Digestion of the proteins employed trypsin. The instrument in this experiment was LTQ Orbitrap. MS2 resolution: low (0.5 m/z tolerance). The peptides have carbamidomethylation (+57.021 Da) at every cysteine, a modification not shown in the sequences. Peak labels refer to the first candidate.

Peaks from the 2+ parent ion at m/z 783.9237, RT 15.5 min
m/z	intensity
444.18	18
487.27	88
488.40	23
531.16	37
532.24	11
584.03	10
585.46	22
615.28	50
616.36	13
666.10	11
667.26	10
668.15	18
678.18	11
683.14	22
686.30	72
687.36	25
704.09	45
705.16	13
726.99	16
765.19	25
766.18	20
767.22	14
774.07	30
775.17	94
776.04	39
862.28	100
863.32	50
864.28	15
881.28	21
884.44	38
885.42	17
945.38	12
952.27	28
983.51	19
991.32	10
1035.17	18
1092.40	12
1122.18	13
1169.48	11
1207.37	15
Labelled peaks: 487.27 -> y(4), 615.28 -> y(5) +K, 686.30 -> y(6) +A, 884.44 -> y(8) +VV, 983.51 -> y(9) +V, 1169.48 -> y(10) +W, 585.46 -> y(10)(2+), 726.99 -> y(13)(2+) +PAD, 584.03 -> b(5), 683.14 -> b(6) +V, 881.28 -> b(8) +VV, 952.27 -> b(9) +A, 666.10 -> b(6)-NH3, 765.19 -> b(7)-NH3, 775.17 -> precursor-H2O(2+), 488.40 -> y(4) isotope, 616.36 -> y(5) isotope, 687.36 -> y(6) isotope, 885.42 -> y(8) isotope
ID: NPADWVVVAKPQSR - 0.99
PTMs: none
Formula: C70H111N21O20
Share of listed intensity explained: 54%
Observed mass: 1565.833 Da